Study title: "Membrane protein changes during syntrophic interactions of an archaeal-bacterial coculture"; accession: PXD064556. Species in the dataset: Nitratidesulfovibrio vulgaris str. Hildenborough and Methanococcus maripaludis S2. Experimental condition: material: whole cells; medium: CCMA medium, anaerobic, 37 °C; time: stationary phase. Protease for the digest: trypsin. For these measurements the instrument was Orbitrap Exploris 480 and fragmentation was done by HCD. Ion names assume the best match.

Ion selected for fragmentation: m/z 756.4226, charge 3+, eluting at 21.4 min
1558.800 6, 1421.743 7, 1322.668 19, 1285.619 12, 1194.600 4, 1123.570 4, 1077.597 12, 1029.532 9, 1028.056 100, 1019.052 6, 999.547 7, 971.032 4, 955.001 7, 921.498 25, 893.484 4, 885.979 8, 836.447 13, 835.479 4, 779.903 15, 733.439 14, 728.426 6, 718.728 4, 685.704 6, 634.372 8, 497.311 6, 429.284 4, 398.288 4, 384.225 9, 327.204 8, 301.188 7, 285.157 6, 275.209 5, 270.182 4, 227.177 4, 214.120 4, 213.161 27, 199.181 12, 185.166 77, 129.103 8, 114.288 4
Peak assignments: 275.209 y2+ +KK | 893.484 y7+ | 1123.570 y9+ +TE | 1194.600 y10+ +A | 1322.668 y12+ +GA | 1421.743 y13+ +V | 1558.800 y14+ +H | 779.903 y14++ | 836.447 y15++ +I | 885.979 y16++ +V | 921.498 y17++ +A | 971.032 y18++ +V | 999.547 y19++ +G | 1028.056 y20++ +G | 685.704 y20+++ | 1077.597 y21++ +V | 718.728 y21+++ | 213.161 b2+ +LV | 270.182 b3+ +G | 327.204 b4+ +G | 497.311 b6+ +VA | 129.103 y1-H2O+ | 1019.052 y20-H2O++ | 185.166 a2+ | 214.120 internal VGG | 285.157 internal GGVA
Rank 1: LVGGVAVIHVGAATETEMKEKK
Certainty: 99%
Mods: none
Elemental formula: C99H171N27O31S
Precursor mass error: +4.6 ppm
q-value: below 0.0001
Neutral mass: 2266.246 Da